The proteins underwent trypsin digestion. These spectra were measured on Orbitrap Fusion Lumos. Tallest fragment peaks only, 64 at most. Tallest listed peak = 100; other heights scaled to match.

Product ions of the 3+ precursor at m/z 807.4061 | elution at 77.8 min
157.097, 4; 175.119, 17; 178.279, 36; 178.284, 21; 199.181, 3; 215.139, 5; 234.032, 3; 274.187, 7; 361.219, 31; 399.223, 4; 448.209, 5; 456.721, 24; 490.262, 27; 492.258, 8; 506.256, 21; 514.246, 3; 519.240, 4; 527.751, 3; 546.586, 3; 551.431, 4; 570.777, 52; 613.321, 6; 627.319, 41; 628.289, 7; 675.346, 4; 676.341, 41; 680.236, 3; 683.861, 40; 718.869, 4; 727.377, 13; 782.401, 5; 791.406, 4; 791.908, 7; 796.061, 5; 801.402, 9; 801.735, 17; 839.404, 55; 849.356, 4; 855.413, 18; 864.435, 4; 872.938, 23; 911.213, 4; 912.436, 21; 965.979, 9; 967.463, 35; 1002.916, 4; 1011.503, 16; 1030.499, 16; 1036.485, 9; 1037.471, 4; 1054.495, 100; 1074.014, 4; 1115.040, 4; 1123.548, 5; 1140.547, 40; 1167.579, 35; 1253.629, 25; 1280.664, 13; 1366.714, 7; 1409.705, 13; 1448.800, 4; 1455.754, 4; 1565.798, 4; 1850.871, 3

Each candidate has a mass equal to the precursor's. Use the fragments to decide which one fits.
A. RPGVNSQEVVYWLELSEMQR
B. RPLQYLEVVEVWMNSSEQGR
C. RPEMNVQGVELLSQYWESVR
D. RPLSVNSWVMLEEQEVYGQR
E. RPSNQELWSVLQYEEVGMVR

Result: C, RPEMNVQGVELLSQYWESVR.

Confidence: 0.95
Assigned peaks: {"175.119": "y1 +R", "274.187": "y2 +V", "361.219": "y3 +S", "490.262": "y4 +E", "676.341": "y5 +W", "839.404": "y6 +Y", "967.463": "y7 +Q", "1054.495": "y8 +S", "527.751": "y8 2+", "1167.579": "y9 +L", "1280.664": "y10 +L", "1409.705": "y11 +E", "1565.798": "y13 +GV", "514.246": "b4", "628.289": "b5 +N", "855.413": "b7 +VQ", "912.436": "b8 +G", "456.721": "b8 2+", "1011.503": "b9 +V", "506.256": "b9 2+", "1140.547": "b10 +E", "570.777": "b10 2+", "1253.629": "b11 +L", "627.319": "b11 2+", "1366.714": "b12 +L", "683.861": "b12 2+", "727.377": "b13 2+ +S", "791.406": "b14 2+ +Q", "872.938": "b15 2+ +Y", "965.979": "b16 2+ +W", "1030.499": "b17 2+ +E", "1074.014": "b18 2+ +S", "1123.548": "b19 2+ +V", "1036.485": "y8-H2O", "1037.471": "y8-NH3", "519.240": "y8-NH3 2+", "448.209": "b8-NH3 2+", "675.346": "b12-NH3 2+", "718.869": "b13-NH3 2+", "782.401": "b14-H2O 2+", "1115.040": "b19-NH3 2+", "801.402": "precursor-H2O 3+", "801.735": "precursor-NH3 3+", "157.097": "internal-GV", "399.223": "internal-GVEL"}